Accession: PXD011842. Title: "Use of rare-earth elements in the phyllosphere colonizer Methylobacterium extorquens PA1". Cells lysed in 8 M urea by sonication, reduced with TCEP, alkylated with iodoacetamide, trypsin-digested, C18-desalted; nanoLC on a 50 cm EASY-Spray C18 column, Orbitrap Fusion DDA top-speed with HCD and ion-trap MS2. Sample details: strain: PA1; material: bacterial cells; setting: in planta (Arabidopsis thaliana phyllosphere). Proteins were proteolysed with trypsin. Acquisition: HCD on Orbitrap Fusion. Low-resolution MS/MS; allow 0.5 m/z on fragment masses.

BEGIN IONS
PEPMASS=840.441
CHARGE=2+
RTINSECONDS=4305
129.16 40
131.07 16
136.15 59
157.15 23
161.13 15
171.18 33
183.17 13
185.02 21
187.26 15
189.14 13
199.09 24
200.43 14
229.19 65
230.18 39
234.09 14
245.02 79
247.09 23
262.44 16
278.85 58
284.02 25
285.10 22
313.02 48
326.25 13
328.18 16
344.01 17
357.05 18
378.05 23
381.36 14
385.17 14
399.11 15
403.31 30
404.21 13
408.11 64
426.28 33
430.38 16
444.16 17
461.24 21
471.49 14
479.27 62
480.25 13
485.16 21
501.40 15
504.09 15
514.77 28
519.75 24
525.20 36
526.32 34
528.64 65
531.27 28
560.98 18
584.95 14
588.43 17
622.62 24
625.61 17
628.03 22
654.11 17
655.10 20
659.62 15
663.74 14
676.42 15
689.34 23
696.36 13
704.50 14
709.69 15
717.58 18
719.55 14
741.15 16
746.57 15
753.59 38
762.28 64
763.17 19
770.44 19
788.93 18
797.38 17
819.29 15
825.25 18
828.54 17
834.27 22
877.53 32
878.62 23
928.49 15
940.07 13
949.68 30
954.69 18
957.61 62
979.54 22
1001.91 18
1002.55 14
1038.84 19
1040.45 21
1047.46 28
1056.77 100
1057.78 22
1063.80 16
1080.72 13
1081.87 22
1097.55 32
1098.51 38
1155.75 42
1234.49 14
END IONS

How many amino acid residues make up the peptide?
15 residues.

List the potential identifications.
1) TSLTKPSLEVVYDEV, probability 99%

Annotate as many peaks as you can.
b10 at 1056.77; b9 at 957.61; Imm-Y at 136.15; b11 at 1155.75; y4 at 525.20; b2-H2O at 171.18; b4 at 403.31; b5 at 531.27; y2 at 247.09; b10 M+1 at 1057.78; b8 at 828.54; a2 at 161.13; y13^2 at 746.57; b4-H2O at 385.17; b2 at 189.14

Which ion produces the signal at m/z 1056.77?
At m/z 1056.77: b10, corresponding to the first 10 residues (TSLTKPSLEV), charge 1+.

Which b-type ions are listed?
b2, b4, b5, b8, b9, b10 and b11.

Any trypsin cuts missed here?
None present.

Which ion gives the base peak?
Ion b10 is the peak at m/z 1056.77: the first 10 residues (TSLTKPSLEV), charge 1+.